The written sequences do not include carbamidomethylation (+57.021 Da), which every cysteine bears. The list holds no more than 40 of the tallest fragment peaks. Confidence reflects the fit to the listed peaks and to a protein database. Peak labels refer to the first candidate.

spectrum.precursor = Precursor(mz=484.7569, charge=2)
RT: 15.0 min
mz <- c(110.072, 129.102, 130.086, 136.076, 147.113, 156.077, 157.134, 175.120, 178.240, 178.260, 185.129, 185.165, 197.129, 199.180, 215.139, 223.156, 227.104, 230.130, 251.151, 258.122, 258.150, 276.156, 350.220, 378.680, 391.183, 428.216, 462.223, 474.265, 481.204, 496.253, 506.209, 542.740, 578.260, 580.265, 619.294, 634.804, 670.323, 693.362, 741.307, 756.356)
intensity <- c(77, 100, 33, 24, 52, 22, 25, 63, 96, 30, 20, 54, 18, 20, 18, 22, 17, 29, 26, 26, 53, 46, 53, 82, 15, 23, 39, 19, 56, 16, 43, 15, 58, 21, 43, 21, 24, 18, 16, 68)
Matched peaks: y1 +K at 147.113, y2 +E at 276.156, y3 +D at 391.183, y4 +D at 506.209, y5 +I at 619.294, y6 +H at 756.356, y6 2+ at 378.680, y7 2+ +V at 428.216, b3 +IVH at 350.220, b6 +IDD at 693.362, y1-H2O at 129.102, y1-NH3 at 130.086, a2 at 185.165, internal-HI-CO at 223.156, internal-HI at 251.151, internal-HIDD at 481.204, imm. H at 110.072
Best candidate: IVHIDDEK
Conf.: 99%
Other contenders: none
Elemental formula: C42H69N11O15; Calculated monoisotopic mass: 967.4975 Da; Precursor error: +1.8 ppm; Protein: 4Fe-4S ferredoxin, iron-sulfur binding protein (Moth_1890, Q2RH99); Protein positions: 5-12; Taxon: Moorella thermoacetica

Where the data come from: This sample is of Moorella thermoacetica ATCC 39073 origin. Sample details: strain: ATCC 39073. The proteins were cleaved with trypsin. Fragmentation was carried out by HCD, with Orbitrap Fusion Lumos as the instrument.